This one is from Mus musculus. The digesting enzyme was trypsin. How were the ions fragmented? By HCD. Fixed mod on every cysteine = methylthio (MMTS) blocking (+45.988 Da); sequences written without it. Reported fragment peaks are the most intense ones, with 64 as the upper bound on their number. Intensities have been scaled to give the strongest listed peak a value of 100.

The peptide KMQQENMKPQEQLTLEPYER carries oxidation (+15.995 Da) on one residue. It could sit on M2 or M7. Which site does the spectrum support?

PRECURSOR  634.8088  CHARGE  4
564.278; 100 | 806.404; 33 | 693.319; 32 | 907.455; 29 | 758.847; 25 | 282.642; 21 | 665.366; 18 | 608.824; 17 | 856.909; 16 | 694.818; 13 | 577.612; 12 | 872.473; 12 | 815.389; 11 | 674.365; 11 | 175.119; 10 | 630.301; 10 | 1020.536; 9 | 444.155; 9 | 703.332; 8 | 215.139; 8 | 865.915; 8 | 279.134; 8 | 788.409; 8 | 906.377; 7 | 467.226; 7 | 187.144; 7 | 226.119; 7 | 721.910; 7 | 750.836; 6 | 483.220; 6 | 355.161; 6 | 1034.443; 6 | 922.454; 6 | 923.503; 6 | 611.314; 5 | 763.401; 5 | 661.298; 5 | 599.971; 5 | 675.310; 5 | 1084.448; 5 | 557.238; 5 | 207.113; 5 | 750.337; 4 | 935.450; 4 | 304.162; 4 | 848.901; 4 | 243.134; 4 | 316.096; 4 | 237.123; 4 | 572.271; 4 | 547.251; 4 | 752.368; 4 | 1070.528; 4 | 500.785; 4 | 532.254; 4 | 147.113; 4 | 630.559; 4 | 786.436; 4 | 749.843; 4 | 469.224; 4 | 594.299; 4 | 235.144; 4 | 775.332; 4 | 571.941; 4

b4 at 532.254 and b5 at 661.298 will fit M2 but will not fit M7. So it is M2: KM(+15.99)QQENMKPQEQLTLEPYER.

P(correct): 99%
Labelled peaks:
564.28,y4
806.40,y6
693.32,y5
907.46,y7
758.85,b12²⁺
282.64,y4²⁺
856.91,b14-H2O²⁺
694.82,b11²⁺
577.61,b14³⁺
815.39,b13²⁺
175.12,y1
630.30,b10²⁺
1020.54,y8
215.14,int(LT)
865.92,b14²⁺
906.38,b7
467.23,y3
187.14,int(LT-CO)
226.12,int(PQ)
750.84,b12-NH3²⁺+i
483.22,int(PQEQ)
355.16,int(PQE)
922.45,b15²⁺
661.30,b5
675.31,y5-H2O
750.34,b12-NH3²⁺
304.16,y2
243.13,int(LE)
547.25,y4-NH3
532.25,b4
630.56,precursor-NH3⁴⁺
749.84,b12-H2O²⁺